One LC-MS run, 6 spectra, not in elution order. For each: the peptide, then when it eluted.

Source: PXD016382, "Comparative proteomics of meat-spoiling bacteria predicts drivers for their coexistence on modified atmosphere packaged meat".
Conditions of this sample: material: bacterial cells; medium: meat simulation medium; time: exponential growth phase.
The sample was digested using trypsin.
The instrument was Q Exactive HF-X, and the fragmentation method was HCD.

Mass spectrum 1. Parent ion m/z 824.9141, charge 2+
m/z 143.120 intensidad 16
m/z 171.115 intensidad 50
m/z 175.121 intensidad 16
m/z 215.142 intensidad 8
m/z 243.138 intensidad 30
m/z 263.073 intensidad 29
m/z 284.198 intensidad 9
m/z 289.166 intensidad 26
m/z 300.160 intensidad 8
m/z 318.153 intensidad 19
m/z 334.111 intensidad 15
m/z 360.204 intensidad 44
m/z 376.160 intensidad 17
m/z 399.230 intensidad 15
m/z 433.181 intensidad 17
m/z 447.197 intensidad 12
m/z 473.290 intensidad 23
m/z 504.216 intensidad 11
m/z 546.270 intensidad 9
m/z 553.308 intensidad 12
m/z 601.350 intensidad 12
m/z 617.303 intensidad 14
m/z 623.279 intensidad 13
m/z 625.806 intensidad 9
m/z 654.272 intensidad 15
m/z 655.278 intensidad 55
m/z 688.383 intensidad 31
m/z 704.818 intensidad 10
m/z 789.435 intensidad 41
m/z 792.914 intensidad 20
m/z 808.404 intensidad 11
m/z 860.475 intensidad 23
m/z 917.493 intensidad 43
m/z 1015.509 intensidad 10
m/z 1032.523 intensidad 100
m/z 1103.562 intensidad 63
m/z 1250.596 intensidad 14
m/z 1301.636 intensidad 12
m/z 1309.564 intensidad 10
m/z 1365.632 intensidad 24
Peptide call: VAIDM(+15.99)AN(+0.98)GATSQLANR (confidence 0.99)
Peak annotations:
m/z 143.120 intensidad 16 a2
m/z 171.115 intensidad 50 b2
m/z 175.121 intensidad 16 y1
m/z 215.142 intensidad 8 ?
m/z 243.138 intensidad 30 ?
m/z 263.073 intensidad 29 internal DM(+15.99)
m/z 284.198 intensidad 9 b3
m/z 289.166 intensidad 26 y2
m/z 300.160 intensidad 8 internal AID
m/z 318.153 intensidad 19 ?
m/z 334.111 intensidad 15 internal DM(+15.99)A
m/z 360.204 intensidad 44 y3
m/z 376.160 intensidad 17 internal IDM(+15.99)
m/z 399.230 intensidad 15 b4
m/z 433.181 intensidad 17 ?
m/z 447.197 intensidad 12 internal AIDM(+15.99)
m/z 473.290 intensidad 23 y4
m/z 504.216 intensidad 11 ?
m/z 546.270 intensidad 9 b5
m/z 553.308 intensidad 12 b6-CH4SO
m/z 601.350 intensidad 12 y5
m/z 617.303 intensidad 14 b6
m/z 623.279 intensidad 13 ?
m/z 625.806 intensidad 9 y12 2+
m/z 654.272 intensidad 15 ?
m/z 655.278 intensidad 55 ?
m/z 688.383 intensidad 31 y6
m/z 704.818 intensidad 10 ?
m/z 789.435 intensidad 41 y7
m/z 792.914 intensidad 20 parent-CH4SO 2+
m/z 808.404 intensidad 11 ?
m/z 860.475 intensidad 23 y8
m/z 917.493 intensidad 43 y9
m/z 1015.509 intensidad 10 ?
m/z 1032.523 intensidad 100 y10
m/z 1103.562 intensidad 63 y11
m/z 1250.596 intensidad 14 y12
m/z 1301.636 intensidad 12 y13-CH4SO
m/z 1309.564 intensidad 10 ?
m/z 1365.632 intensidad 24 y13
tR = 37.4 min

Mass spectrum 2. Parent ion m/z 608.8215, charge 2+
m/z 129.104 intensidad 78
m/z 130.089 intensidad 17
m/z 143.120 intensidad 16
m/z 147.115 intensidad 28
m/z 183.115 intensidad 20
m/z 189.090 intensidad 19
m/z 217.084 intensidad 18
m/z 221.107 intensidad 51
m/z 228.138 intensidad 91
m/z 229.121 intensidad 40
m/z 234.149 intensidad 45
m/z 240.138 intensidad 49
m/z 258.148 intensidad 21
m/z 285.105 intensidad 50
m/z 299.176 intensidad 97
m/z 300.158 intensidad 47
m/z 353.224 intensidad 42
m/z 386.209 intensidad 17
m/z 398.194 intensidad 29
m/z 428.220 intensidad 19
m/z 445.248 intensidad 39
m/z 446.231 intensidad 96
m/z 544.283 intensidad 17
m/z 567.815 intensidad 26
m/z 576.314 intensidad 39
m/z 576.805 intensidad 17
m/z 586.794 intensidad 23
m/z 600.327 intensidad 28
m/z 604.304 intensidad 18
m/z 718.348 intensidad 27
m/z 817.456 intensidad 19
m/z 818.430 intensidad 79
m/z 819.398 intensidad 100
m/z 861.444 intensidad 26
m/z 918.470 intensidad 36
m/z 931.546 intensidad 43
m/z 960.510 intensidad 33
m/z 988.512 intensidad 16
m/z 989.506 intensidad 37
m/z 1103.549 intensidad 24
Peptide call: INAVTNSAPN(+0.98)SK (confidence 0.95)
Peak annotations:
m/z 129.104 intensidad 78 y1-H2O
m/z 130.089 intensidad 17 y1-NH3
m/z 143.120 intensidad 16 ?
m/z 147.115 intensidad 28 y1
m/z 183.115 intensidad 20 ?
m/z 189.090 intensidad 19 ?
m/z 217.084 intensidad 18 ?
m/z 221.107 intensidad 51 ?
m/z 228.138 intensidad 91 b2
m/z 229.121 intensidad 40 ?
m/z 234.149 intensidad 45 y2
m/z 240.138 intensidad 49 ?
m/z 258.148 intensidad 21 ?
m/z 285.105 intensidad 50 ?
m/z 299.176 intensidad 97 b3
m/z 300.158 intensidad 47 ?
m/z 353.224 intensidad 42 ?
m/z 386.209 intensidad 17 internal NAVT
m/z 398.194 intensidad 29 ?
m/z 428.220 intensidad 19 y4-H2O
m/z 445.248 intensidad 39 ?
m/z 446.231 intensidad 96 y4
m/z 544.283 intensidad 17 ?
m/z 567.815 intensidad 26 ?
m/z 576.314 intensidad 39 ?
m/z 576.805 intensidad 17 ?
m/z 586.794 intensidad 23 ?
m/z 600.327 intensidad 28 ?
m/z 604.304 intensidad 18 y6
m/z 718.348 intensidad 27 y7
m/z 817.456 intensidad 19 ?
m/z 818.430 intensidad 79 ?
m/z 819.398 intensidad 100 y8
m/z 861.444 intensidad 26 ?
m/z 918.470 intensidad 36 y9
m/z 931.546 intensidad 43 ?
m/z 960.510 intensidad 33 ?
m/z 988.512 intensidad 16 ?
m/z 989.506 intensidad 37 y10
m/z 1103.549 intensidad 24 y11
tR = 27.3 min

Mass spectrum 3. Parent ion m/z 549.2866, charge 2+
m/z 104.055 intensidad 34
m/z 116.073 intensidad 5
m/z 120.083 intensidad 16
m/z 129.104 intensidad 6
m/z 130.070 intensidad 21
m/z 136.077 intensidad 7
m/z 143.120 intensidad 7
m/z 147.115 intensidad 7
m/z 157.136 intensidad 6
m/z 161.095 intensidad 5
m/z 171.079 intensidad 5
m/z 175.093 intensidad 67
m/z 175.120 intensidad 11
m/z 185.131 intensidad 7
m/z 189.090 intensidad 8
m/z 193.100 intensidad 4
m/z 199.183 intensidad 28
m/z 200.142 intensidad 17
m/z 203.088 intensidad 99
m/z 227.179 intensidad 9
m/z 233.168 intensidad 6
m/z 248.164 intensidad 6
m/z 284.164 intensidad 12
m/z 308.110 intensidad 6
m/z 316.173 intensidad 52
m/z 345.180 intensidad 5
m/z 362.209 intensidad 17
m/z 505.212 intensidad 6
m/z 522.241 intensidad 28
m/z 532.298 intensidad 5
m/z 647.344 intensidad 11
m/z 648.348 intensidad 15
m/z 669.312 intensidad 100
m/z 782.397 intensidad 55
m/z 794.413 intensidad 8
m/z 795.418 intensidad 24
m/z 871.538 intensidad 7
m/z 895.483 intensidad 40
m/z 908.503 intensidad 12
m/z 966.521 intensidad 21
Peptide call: MALIFC(+57.02)NTK (confidence 0.99)
Peak annotations:
m/z 104.055 intensidad 34 immonium M
m/z 116.073 intensidad 5 ?
m/z 120.083 intensidad 16 immonium F
m/z 129.104 intensidad 6 y1-H2O
m/z 130.070 intensidad 21 ?
m/z 136.077 intensidad 7 ?
m/z 143.120 intensidad 7 ?
m/z 147.115 intensidad 7 y1
m/z 157.136 intensidad 6 internal AL-CO
m/z 161.095 intensidad 5 ?
m/z 171.079 intensidad 5 ?
m/z 175.093 intensidad 67 a2
m/z 175.120 intensidad 11 ?
m/z 185.131 intensidad 7 internal AL
m/z 189.090 intensidad 8 ?
m/z 193.100 intensidad 4 ?
m/z 199.183 intensidad 28 internal LI-CO
m/z 200.142 intensidad 17 ?
m/z 203.088 intensidad 99 b2
m/z 227.179 intensidad 9 internal LI
m/z 233.168 intensidad 6 ?
m/z 248.164 intensidad 6 y2
m/z 284.164 intensidad 12 ?
m/z 308.110 intensidad 6 internal FC(+57.02)
m/z 316.173 intensidad 52 b3
m/z 345.180 intensidad 5 y3-NH3
m/z 362.209 intensidad 17 y3
m/z 505.212 intensidad 6 y4-NH3
m/z 522.241 intensidad 28 y4
m/z 532.298 intensidad 5 ?
m/z 647.344 intensidad 11 ?
m/z 648.348 intensidad 15 ?
m/z 669.312 intensidad 100 y5
m/z 782.397 intensidad 55 y6
m/z 794.413 intensidad 8 ?
m/z 795.418 intensidad 24 ?
m/z 871.538 intensidad 7 ?
m/z 895.483 intensidad 40 y7
m/z 908.503 intensidad 12 ?
m/z 966.521 intensidad 21 y8
tR = 49.1 min

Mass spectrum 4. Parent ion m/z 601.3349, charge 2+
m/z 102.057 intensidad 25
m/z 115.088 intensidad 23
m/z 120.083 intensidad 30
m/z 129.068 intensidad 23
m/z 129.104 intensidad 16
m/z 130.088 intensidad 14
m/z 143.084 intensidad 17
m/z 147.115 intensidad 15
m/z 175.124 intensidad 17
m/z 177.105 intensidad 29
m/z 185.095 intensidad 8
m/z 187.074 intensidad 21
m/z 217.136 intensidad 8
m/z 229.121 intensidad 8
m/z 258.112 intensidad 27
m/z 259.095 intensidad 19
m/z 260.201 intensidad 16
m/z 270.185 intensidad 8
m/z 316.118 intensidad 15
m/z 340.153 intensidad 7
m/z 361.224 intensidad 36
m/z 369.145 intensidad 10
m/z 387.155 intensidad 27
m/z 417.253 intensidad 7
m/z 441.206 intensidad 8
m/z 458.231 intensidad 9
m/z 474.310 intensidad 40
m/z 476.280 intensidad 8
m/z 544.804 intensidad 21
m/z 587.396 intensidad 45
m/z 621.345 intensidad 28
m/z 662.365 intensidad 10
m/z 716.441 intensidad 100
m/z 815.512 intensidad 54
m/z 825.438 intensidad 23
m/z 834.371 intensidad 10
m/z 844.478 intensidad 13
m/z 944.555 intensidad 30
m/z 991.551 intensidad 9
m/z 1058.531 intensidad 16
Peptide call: AGEEVEIISVR (confidence 0.99)
Peak annotations:
m/z 102.057 intensidad 25 immonium E
m/z 115.088 intensidad 23 ?
m/z 120.083 intensidad 30 ?
m/z 129.068 intensidad 23 b2
m/z 129.104 intensidad 16 ?
m/z 130.088 intensidad 14 ?
m/z 143.084 intensidad 17 ?
m/z 147.115 intensidad 15 ?
m/z 175.124 intensidad 17 y1
m/z 177.105 intensidad 29 ?
m/z 185.095 intensidad 8 ?
m/z 187.074 intensidad 21 internal GE
m/z 217.136 intensidad 8 ?
m/z 229.121 intensidad 8 internal EV
m/z 258.112 intensidad 27 b3
m/z 259.095 intensidad 19 internal EE
m/z 260.201 intensidad 16 ?
m/z 270.185 intensidad 8 ?
m/z 316.118 intensidad 15 internal GEE
m/z 340.153 intensidad 7 ?
m/z 361.224 intensidad 36 y3
m/z 369.145 intensidad 10 b4-H2O
m/z 387.155 intensidad 27 b4
m/z 417.253 intensidad 7 ?
m/z 441.206 intensidad 8 ?
m/z 458.231 intensidad 9 ?
m/z 474.310 intensidad 40 y4
m/z 476.280 intensidad 8 ?
m/z 544.804 intensidad 21 ?
m/z 587.396 intensidad 45 y5
m/z 621.345 intensidad 28 ?
m/z 662.365 intensidad 10 ?
m/z 716.441 intensidad 100 y6
m/z 815.512 intensidad 54 y7
m/z 825.438 intensidad 23 ?
m/z 834.371 intensidad 10 ?
m/z 844.478 intensidad 13 ?
m/z 944.555 intensidad 30 y8
m/z 991.551 intensidad 9 ?
m/z 1058.531 intensidad 16 ?
tR = 45.7 min

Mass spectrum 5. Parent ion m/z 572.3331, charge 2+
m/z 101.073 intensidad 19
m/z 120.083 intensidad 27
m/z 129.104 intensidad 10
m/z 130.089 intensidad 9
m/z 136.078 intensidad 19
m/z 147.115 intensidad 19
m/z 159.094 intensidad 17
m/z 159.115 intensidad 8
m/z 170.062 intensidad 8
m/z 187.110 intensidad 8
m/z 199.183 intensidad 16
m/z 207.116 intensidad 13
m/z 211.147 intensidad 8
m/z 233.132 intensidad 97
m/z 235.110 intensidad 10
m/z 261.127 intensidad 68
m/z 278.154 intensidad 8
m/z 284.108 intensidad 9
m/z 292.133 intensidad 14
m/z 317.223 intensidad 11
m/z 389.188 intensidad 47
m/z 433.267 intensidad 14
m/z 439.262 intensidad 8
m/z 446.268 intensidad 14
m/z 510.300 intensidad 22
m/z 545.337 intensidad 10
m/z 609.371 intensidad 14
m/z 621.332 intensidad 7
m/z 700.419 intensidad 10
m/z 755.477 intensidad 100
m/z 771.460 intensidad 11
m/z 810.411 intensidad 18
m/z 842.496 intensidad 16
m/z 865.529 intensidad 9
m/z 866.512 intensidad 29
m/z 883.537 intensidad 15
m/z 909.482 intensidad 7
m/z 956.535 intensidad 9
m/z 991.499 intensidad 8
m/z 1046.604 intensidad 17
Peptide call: PYQPLVEAVK (confidence 0.99)
Peak annotations:
m/z 101.073 intensidad 19 immonium Q
m/z 120.083 intensidad 27 ?
m/z 129.104 intensidad 10 y1-H2O
m/z 130.089 intensidad 9 y1-NH3
m/z 136.078 intensidad 19 immonium Y
m/z 147.115 intensidad 19 y1
m/z 159.094 intensidad 17 ?
m/z 159.115 intensidad 8 ?
m/z 170.062 intensidad 8 ?
m/z 187.110 intensidad 8 ?
m/z 199.183 intensidad 16 ?
m/z 207.116 intensidad 13 ?
m/z 211.147 intensidad 8 internal PL
m/z 233.132 intensidad 97 a2
m/z 235.110 intensidad 10 ?
m/z 261.127 intensidad 68 b2
m/z 278.154 intensidad 8 ?
m/z 284.108 intensidad 9 ?
m/z 292.133 intensidad 14 internal YQ
m/z 317.223 intensidad 11 y3
m/z 389.188 intensidad 47 b3
m/z 433.267 intensidad 14 y8-H2O 2+
m/z 439.262 intensidad 8 internal PLVE
m/z 446.268 intensidad 14 y4
m/z 510.300 intensidad 22 internal PLVEA
m/z 545.337 intensidad 10 y5
m/z 609.371 intensidad 14 internal PLVEAV
m/z 621.332 intensidad 7 ?
m/z 700.419 intensidad 10 ?
m/z 755.477 intensidad 100 y7
m/z 771.460 intensidad 11 ?
m/z 810.411 intensidad 18 b7-NH3
m/z 842.496 intensidad 16 ?
m/z 865.529 intensidad 9 y8-H2O
m/z 866.512 intensidad 29 y8-NH3
m/z 883.537 intensidad 15 y8
m/z 909.482 intensidad 7 ?
m/z 956.535 intensidad 9 ?
m/z 991.499 intensidad 8 ?
m/z 1046.604 intensidad 17 y9
tR = 43.5 min

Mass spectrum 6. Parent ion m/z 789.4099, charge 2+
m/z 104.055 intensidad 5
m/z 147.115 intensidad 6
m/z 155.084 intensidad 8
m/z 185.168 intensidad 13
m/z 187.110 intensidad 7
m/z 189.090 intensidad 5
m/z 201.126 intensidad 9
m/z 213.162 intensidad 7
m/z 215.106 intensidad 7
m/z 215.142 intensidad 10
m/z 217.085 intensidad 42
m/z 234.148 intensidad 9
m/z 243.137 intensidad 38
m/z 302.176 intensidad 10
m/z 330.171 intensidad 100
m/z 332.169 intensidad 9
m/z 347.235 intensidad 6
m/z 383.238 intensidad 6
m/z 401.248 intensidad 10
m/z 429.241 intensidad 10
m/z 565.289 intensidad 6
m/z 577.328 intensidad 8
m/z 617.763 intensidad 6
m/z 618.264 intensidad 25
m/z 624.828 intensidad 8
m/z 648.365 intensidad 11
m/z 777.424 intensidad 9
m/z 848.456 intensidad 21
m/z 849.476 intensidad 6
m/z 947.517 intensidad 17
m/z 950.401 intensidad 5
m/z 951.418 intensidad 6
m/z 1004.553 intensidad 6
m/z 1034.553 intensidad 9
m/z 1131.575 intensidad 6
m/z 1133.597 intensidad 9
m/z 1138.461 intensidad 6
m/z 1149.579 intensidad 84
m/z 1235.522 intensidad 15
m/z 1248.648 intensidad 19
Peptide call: TDLVN(+0.98)SVAEATELSK (confidence 0.99)
Peak annotations:
m/z 104.055 intensidad 5 ?
m/z 147.115 intensidad 6 y1
m/z 155.084 intensidad 8 ?
m/z 185.168 intensidad 13 internal LV-CO
m/z 187.110 intensidad 7 internal SV
m/z 189.090 intensidad 5 a2
m/z 201.126 intensidad 9 internal LS
m/z 213.162 intensidad 7 internal LV
m/z 215.106 intensidad 7 internal VN(+0.98)
m/z 215.142 intensidad 10 internal EL-CO
m/z 217.085 intensidad 42 b2
m/z 234.148 intensidad 9 y2
m/z 243.137 intensidad 38 internal EL
m/z 302.176 intensidad 10 a3
m/z 330.171 intensidad 100 b3
m/z 332.169 intensidad 9 ?
m/z 347.235 intensidad 6 y3
m/z 383.238 intensidad 6 ?
m/z 401.248 intensidad 10 a4
m/z 429.241 intensidad 10 b4
m/z 565.289 intensidad 6 ?
m/z 577.328 intensidad 8 y5
m/z 617.763 intensidad 6 ?
m/z 618.264 intensidad 25 ?
m/z 624.828 intensidad 8 y12 2+
m/z 648.365 intensidad 11 y6
m/z 777.424 intensidad 9 ?
m/z 848.456 intensidad 21 y8
m/z 849.476 intensidad 6 ?
m/z 947.517 intensidad 17 y9
m/z 950.401 intensidad 5 ?
m/z 951.418 intensidad 6 ?
m/z 1004.553 intensidad 6 ?
m/z 1034.553 intensidad 9 y10
m/z 1131.575 intensidad 6 y11-H2O
m/z 1133.597 intensidad 9 ?
m/z 1138.461 intensidad 6 ?
m/z 1149.579 intensidad 84 y11
m/z 1235.522 intensidad 15 ?
m/z 1248.648 intensidad 19 y12
tR = 46.3 min